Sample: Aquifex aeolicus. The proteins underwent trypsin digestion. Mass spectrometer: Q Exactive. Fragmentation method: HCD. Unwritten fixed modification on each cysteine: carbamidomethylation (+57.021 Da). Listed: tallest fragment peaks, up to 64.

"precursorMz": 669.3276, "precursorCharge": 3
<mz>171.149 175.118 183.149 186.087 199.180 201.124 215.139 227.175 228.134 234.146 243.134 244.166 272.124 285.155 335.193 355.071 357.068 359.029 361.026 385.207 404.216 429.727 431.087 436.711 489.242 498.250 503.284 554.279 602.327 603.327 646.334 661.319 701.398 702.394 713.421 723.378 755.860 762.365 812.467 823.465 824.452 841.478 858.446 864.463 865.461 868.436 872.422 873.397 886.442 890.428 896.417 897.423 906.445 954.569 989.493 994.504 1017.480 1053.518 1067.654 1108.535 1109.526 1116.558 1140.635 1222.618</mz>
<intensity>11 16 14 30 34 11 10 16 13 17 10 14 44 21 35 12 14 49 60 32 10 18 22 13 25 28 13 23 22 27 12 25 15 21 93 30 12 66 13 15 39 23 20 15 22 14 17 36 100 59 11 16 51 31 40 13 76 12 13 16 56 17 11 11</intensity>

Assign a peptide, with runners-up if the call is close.
GVLHTTGGYMVQTYYTSK
Reliability: confident
Runners-up: nothing close

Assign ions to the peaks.
- y(2)+, 234.146
- y(3)+, 335.193
- y(7)-H2O++, 436.711
- y(4)+, 498.250
- y(5)+, 661.319
- b(8)+, 723.378
- y(6)+, 762.365
- a(9)+, 858.446
- b(9)-H2O+, 868.436
- y(7)-H2O+, 872.422
- y(7)-NH3+, 873.397
- b(9)+, 886.442
- y(7)+, 890.428
- y(8)+, 989.493
- b(10)+, 1017.480
- b(11)+, 1116.558
Looks chimeric with: ILDEYVIGQER, charge 2, m/z 667.85; its peaks: y(1)+ 175.118, b(2)+ 227.175, y(4)+ 489.242, y(5)+ 602.327, y(6)+ 701.398, y(7)+ 864.463